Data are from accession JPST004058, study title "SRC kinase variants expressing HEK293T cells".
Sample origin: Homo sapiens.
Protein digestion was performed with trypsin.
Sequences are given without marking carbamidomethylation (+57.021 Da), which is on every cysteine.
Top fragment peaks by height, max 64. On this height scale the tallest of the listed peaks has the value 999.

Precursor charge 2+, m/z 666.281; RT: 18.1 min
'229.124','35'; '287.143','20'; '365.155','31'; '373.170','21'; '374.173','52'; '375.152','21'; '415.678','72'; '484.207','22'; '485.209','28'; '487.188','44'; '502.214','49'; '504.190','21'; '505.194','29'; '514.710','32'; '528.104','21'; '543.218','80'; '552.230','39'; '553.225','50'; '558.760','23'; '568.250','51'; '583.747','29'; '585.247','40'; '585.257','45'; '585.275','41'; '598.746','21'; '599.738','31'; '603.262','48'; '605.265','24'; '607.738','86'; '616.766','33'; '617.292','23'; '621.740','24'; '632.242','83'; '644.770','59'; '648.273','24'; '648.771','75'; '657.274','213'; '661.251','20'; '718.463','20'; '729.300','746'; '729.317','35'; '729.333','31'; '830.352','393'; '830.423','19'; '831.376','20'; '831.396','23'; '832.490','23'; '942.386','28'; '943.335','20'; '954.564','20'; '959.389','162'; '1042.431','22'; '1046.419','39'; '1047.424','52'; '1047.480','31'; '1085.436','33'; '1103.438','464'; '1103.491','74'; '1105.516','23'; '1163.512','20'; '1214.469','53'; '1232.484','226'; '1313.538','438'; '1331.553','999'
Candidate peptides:
* VEGSETPY[+79.9663]VDR | 99%
PTMs: phosphorylation on Y8; Molecular formula: C53H83N14O24P; Calculated mass: 1330.5442 Da; Cleavages seen: 9 of 10; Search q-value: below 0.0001; Source protein: Splicing factor ESS-2 homolog (ESS2, Q96DF8); Position in protein: 328-338; Neutral mass: 1330.547 Da; Residues the ladder does not order: D10-R11
Assigned peaks:
y4: 632.242
y5: 729.300
y5^2: 365.155
y6: 830.352
y6^2: 415.678
y7: 959.389
y8: 1046.419
y9: 1103.438
y9^2: 552.230
y10: 1232.484
b4: 373.170
b5: 502.214
b6: 603.262
b8: 943.335
b9: 1042.431
y8-H2O^2: 514.710
y9-H2O: 1085.436
y9-H2O^2: 543.218
y10-H2O: 1214.469
y10-H2O^2: 607.738
b5-H2O: 484.207
b6-H2O: 585.247
p-H3PO4^2: 617.292
p-H2O^2: 657.274
p: 1331.553
internal GSET: 375.152